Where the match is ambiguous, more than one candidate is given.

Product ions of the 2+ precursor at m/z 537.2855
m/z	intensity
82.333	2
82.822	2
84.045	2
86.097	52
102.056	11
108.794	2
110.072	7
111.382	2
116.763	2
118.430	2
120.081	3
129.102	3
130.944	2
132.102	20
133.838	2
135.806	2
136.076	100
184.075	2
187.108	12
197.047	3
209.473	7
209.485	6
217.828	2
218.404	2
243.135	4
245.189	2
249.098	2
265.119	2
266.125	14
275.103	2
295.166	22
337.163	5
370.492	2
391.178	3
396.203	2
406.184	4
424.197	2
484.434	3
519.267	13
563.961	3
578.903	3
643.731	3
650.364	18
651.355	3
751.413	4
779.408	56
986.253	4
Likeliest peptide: HQASILEYL
Chance of being right: 0.99
Lower-ranked matches: none close
Cleavages seen: 6 of 8
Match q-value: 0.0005
From protein: Centrosomal protein of 104 kDa (CEP104, O60308)
Residues: 640-648
Organism: Homo sapiens
Measured neutral mass: 1072.556 Da
Marked peaks:
82.333	2	?
82.822	2	?
84.045	2	imm E-H2O
86.097	52	imm L/I
102.056	11	imm E
108.794	2	?
110.072	7	imm H
111.382	2	?
116.763	2	?
118.430	2	?
120.081	3	?
129.102	3	?
130.944	2	?
132.102	20	y1
133.838	2	?
135.806	2	?
136.076	100	imm Y
184.075	2	?
187.108	12	?
197.047	3	?
209.473	7	?
209.485	6	?
217.828	2	?
218.404	2	?
243.135	4	internal LE
245.189	2	?
249.098	2	b2-NH3
265.119	2	?
266.125	14	b2
275.103	2	?
295.166	22	y2
337.163	5	b3
370.492	2	?
391.178	3	?
396.203	2	a4
406.184	4	b4-H2O
424.197	2	b4
484.434	3	?
519.267	13	b5-H2O
563.961	3	?
578.903	3	?
643.731	3	?
650.364	18	b6
651.355	3	?
751.413	4	a7
779.408	56	b7
986.253	4	?

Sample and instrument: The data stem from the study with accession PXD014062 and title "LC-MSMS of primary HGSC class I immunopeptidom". Sample organism: Homo sapiens. Sample conditions: material: ovarian tumor tissue; clinical group: high-grade serous ovarian carcinoma; extract: MHC class I immunoprecipitated peptides (W6/32). Take into account that no protease digestion was applied to these peptides. Data were collected on Q Exactive HF.